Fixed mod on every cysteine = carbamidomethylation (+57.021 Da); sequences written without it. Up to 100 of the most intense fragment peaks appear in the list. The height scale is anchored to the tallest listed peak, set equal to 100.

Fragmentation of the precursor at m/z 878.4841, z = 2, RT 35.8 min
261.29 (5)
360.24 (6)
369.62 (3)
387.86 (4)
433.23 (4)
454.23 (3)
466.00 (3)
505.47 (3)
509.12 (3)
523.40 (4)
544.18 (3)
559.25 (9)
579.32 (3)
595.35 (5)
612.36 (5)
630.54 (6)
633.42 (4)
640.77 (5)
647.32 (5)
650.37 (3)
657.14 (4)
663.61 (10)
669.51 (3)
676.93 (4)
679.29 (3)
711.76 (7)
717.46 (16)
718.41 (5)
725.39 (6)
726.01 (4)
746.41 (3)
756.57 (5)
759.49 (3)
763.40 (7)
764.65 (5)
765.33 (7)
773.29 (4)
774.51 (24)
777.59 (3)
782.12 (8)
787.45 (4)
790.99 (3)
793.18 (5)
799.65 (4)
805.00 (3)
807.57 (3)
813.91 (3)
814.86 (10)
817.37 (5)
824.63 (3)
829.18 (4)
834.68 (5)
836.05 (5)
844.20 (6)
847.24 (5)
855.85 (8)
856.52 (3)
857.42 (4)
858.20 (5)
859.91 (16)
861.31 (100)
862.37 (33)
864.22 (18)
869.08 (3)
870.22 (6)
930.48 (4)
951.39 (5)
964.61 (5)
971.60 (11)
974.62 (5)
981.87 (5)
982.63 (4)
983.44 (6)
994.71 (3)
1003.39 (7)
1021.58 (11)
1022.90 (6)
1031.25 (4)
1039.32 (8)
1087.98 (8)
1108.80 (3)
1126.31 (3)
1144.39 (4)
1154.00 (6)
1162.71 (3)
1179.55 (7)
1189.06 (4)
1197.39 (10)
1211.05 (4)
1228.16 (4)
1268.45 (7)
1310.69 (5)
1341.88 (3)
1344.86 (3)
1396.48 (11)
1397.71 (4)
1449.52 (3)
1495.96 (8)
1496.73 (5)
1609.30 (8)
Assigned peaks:
y3: 360.24
y5: 559.25
y7: 717.46
y8: 774.51
y12: 1144.39
b8: 782.12
b11: 1039.32
b13: 1197.39
b14: 1268.45
b15: 1396.48
y14-H2O 2+: 663.61
b5-NH3: 466.00
b8-NH3: 765.33
b9-NH3: 864.22
b11-H2O: 1021.58
b13-H2O: 1179.55
y7 iso1: 718.41
Top hit: LAQVAEGIVTGSAAQVNK [99%]
Mods: none | Formula: C75H130N22O26 | Monoisotopic mass: 1754.9527 Da | Error: +0.6 ppm | Measured neutral mass: 1754.954 Da | Stretches of unproven order: L1-E6, G7-I8, V9-T10, S12-A13, V16-K18

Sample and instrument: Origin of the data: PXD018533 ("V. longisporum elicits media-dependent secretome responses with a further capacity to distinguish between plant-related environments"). The sample material stems from Verticillium longisporum. Proteins were proteolysed with trypsin. The peptide ions were fragmented by CID; the mass spectrometer was LTQ Orbitrap Velos. Fragment masses are of low resolution, good to about 0.5 m/z.